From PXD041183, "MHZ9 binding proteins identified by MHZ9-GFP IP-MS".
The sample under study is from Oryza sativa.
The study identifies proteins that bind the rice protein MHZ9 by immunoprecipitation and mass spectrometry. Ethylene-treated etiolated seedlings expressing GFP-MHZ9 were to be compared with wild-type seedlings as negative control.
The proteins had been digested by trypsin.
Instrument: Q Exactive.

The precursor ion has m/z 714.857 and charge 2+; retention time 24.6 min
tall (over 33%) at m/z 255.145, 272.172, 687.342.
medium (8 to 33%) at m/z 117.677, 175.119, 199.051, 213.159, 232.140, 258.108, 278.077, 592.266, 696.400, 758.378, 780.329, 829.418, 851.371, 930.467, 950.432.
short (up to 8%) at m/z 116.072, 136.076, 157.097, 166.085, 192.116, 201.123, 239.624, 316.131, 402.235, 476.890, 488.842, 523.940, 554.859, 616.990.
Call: AADLQTAAPGSVDGR, 99%
Modifications: none
Theoretical neutral mass: 1427.7005 Da
Cleavages seen: 7 of 14
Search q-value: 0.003
From protein: Os11g0615200 protein (Os11g0615200, A0A8J8XM54)
Position in protein: 158-172
Protein's organism: Oryza sativa
Neutral mass: 1427.699 Da
Interpreted peaks:
y1 +R	175.12
y2 +G	232.14
y7	687.34
y8 +A	758.38
y9 +A	829.42
y10 +T	930.47
b3 +AAD	258.11